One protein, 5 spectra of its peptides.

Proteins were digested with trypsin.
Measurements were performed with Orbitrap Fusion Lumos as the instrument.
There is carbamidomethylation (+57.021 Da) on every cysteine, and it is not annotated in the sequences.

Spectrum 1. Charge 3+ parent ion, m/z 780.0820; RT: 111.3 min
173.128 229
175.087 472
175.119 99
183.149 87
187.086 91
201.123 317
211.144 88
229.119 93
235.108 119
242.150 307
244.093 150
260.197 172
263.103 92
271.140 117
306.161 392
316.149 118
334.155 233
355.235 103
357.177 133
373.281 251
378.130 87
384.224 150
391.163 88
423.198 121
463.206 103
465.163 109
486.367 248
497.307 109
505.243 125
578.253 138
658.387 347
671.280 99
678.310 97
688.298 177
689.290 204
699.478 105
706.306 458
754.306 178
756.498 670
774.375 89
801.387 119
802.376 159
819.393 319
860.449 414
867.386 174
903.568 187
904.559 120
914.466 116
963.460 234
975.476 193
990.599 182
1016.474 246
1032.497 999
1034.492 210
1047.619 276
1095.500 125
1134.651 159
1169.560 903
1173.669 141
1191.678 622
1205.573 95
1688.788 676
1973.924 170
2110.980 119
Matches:
1. LSDFDQLQSLGSGSFGNVILIK	high, 99%
Marked peaks: 173.128 -> a2, 201.123 -> b2, 260.197 -> y2, 271.140 -> internal GNV, 316.149 -> b3, 357.177 -> internal DQL, 373.281 -> y3, 378.130 -> internal DFD, 384.224 -> internal GNVI, 391.163 -> internal FDQ, 465.163 -> internal SDFD, 486.367 -> y4, 578.253 -> b5, 678.310 -> a6, 688.298 -> b6-H2O, 699.478 -> y6, 706.306 -> b6, 756.498 -> y7, 801.387 -> b7-H2O, 819.393 -> b7, 903.568 -> y8, 990.599 -> y9, 1016.474 -> b9-H2O, 1034.492 -> b9, 1047.619 -> y10, 1134.651 -> y11, 1173.669 -> y12-H2O, 1191.678 -> y12
Likely also present: FWEVISDEHGIDPTGTYHGDSDLQLER, 4+, precursor 779.86. Ions: 175.119 -> y1, 334.155 -> b2, 658.387 -> y5, 860.449 -> y7, 975.476 -> y8, 1032.497 -> y9, 1169.560 -> y10, 1688.788 -> y15, 1973.924 -> y18, 2110.980 -> y19

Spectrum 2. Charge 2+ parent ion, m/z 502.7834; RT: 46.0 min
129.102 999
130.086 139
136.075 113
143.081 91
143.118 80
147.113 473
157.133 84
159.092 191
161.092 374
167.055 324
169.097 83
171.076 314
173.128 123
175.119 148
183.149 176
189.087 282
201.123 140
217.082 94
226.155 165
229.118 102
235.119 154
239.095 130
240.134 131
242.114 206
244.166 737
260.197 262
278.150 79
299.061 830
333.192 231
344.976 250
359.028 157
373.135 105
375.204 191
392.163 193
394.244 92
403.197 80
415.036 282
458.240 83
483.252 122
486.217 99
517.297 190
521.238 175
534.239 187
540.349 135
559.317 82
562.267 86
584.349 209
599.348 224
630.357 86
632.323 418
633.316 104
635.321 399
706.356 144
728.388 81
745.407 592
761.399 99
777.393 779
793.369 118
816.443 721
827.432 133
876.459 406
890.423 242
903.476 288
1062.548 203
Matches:
1. KVAAPYMPK	high, 99%
Marked peaks: 129.102 -> y1-H2O, 130.086 -> y1-NH3, 136.075 -> Y immonium, 147.113 -> y1, 226.155 -> y2-H2O, 240.134 -> internal AAP, 244.166 -> y2, 375.204 -> y3, 392.163 -> internal PYM, 403.197 -> internal AAPY, 521.238 -> y4-NH3, 630.357 -> b6, 635.321 -> y5, 706.356 -> y6, 761.399 -> b7, 777.393 -> y7, 876.459 -> y8
Likely also present: TSALDEQLK, 2+, precursor 502.77. Ions: 189.087 -> b2, 260.197 -> y2, 517.297 -> y4, 632.323 -> y5, 745.407 -> y6, 816.443 -> y7, 903.476 -> y8

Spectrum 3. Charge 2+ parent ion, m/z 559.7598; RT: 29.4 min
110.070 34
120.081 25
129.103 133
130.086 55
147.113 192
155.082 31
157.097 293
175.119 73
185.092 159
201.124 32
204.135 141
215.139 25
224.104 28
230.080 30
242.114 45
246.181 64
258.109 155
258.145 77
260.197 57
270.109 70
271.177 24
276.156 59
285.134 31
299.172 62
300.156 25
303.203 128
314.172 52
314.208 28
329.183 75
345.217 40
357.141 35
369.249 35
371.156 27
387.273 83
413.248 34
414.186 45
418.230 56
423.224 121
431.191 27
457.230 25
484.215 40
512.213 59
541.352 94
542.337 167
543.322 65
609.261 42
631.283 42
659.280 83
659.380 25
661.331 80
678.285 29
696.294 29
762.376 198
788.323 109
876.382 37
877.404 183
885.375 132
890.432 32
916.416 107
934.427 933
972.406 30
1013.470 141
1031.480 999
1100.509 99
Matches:
1. SPGDTTHFEK	high, 99%
Marked peaks: 110.070 -> H immonium, 120.081 -> F immonium, 129.103 -> y1-H2O, 130.086 -> y1-NH3, 147.113 -> y1, 155.082 -> internal PG, 157.097 -> a2, 185.092 -> b2, 224.104 -> b3-H2O, 242.114 -> b3, 258.145 -> y2-H2O, 270.109 -> internal PGD, 276.156 -> y2, 285.134 -> internal HF, 357.141 -> b4, 371.156 -> internal PGDT, 423.224 -> y3, 609.261 -> internal PGDTTH, 661.331 -> y5, 678.285 -> b7-H2O, 696.294 -> b7, 762.376 -> y6, 877.404 -> y7, 916.416 -> y8-H2O, 934.427 -> y8, 972.406 -> b9, 1013.470 -> y9-H2O, 1031.480 -> y9

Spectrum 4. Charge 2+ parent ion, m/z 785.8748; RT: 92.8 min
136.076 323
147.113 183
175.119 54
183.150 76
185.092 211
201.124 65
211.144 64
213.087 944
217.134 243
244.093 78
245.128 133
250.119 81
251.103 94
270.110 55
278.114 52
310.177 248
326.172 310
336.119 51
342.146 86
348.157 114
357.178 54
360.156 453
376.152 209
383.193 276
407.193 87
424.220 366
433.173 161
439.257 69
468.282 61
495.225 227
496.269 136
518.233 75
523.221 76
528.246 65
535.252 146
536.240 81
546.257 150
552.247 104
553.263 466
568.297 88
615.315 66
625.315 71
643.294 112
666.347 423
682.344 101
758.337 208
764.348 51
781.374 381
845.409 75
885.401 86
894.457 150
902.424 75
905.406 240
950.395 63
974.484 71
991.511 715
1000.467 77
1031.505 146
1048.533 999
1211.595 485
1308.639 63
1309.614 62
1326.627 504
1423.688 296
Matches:
1. FPDYGPLDIENYK	high, 99%
Marked peaks: 136.076 -> Y immonium, 147.113 -> y1, 183.150 -> internal PL-CO, 185.092 -> internal PD-CO, 211.144 -> internal PL, 213.087 -> internal PD, 217.134 -> a2, 244.093 -> internal EN, 245.128 -> b2, 250.119 -> internal NY-CO, 278.114 -> internal NY, 310.177 -> y2, 326.172 -> internal PLD, 336.119 -> internal DYG, 342.146 -> b3-H2O, 357.178 -> internal IEN, 360.156 -> b3, 376.152 -> internal PDY, 383.193 -> internal GPLD, 407.193 -> y3-NH3, 424.220 -> y3, 433.173 -> internal PDYG, 439.257 -> internal PLDI, 495.225 -> a4, 523.221 -> b4, 535.252 -> y4-H2O, 536.240 -> y4-NH3, 553.263 -> y4, 568.297 -> internal PLDIE, 666.347 -> y5, 682.344 -> internal PLDIEN, 764.348 -> y6-NH3, 781.374 -> y6, 894.457 -> y7, 905.406 -> b8, 974.484 -> y8-NH3, 991.511 -> y8, 1031.505 -> y9-NH3, 1048.533 -> y9, 1211.595 -> y10, 1326.627 -> y11, 1423.688 -> y12

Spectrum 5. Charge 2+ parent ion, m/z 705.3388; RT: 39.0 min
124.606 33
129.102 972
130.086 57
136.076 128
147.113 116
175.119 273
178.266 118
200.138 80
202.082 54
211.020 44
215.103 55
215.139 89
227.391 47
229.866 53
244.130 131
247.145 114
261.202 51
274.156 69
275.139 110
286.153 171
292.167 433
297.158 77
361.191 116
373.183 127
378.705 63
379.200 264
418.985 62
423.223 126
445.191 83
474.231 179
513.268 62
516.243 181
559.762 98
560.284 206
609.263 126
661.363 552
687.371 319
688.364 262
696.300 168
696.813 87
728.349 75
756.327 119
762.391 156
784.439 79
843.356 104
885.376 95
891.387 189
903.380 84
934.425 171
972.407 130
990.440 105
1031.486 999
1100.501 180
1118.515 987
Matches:
1. YKSPGDTTHFEK	high, 99%
Marked peaks: 129.102 -> y1-H2O, 130.086 -> y1-NH3, 136.076 -> Y immonium, 147.113 -> y1, 274.156 -> b2-H2O, 275.139 -> b2-NH3, 292.167 -> b2, 361.191 -> b3-H2O, 373.183 -> y6-NH3^2, 379.200 -> b3, 423.223 -> y3, 516.243 -> y9^2, 559.762 -> y10^2, 560.284 -> y4, 609.263 -> internal PGDTTH, 762.391 -> y6, 934.425 -> y8, 1031.486 -> y9, 1100.501 -> y10-H2O, 1118.515 -> y10

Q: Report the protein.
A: Protein kinase domain-containing protein (g.16810, A0A1B6EMR9, Cuerna arida).

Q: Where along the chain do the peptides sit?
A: FPDYGPLDIENYK (28-40), LSDFDQLQSLGSGSFGNVILIK (64-85), KVAAPYMPK (334-342), YKSPGDTTHFEK (343-354), SPGDTTHFEK (345-354).

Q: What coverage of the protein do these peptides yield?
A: 15% of the sequence (56 out of 375 residues).